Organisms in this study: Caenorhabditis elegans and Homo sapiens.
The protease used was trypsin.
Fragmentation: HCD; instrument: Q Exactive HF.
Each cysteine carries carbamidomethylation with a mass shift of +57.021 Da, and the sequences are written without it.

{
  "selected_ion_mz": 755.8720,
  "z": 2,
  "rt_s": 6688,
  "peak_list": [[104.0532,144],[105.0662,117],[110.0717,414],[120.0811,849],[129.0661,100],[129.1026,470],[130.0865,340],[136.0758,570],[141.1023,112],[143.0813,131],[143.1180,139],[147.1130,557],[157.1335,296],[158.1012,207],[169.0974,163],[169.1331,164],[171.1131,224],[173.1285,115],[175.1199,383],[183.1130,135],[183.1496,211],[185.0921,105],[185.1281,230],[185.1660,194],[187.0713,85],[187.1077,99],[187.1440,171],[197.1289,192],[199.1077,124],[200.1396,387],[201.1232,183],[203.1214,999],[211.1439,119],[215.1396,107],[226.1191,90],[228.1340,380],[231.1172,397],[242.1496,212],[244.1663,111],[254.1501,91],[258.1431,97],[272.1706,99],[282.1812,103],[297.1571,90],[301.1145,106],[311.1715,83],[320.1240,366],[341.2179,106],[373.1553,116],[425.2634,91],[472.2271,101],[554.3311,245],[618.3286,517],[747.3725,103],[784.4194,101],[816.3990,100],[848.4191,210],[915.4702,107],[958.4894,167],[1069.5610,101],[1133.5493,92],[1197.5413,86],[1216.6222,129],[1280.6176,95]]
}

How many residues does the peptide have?
Length: 13 residues.

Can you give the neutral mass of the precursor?
A neutral mass of 1509.729 Da follows from (m/z − 1.00728) × 2.

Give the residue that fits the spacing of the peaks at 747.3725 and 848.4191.
The gap comes to 101.0466. The residue that fits is threonine (T), residue mass 101.0477.

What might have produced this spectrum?
MVFGDLTEPM[+15.9949]QVK (prob. 0.99)

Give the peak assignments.
104.0532 Imm-M, 120.0811 Imm-F, 129.1026 y1-H2O, 130.0865 y1-NH3, 147.1130 y1, 203.1214 a2, 231.1172 b2, 320.1240 internal FGD, 373.1553 internal PM[+15.9949]Q, 554.3311 y5-CH4SO, 618.3286 y5, 747.3725 y6, 784.4194 y7-CH4SO, 848.4191 y7, 1133.5493 y10, 1216.6222 y11-CH4SO, 1280.6176 y11

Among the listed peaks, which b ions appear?
b2.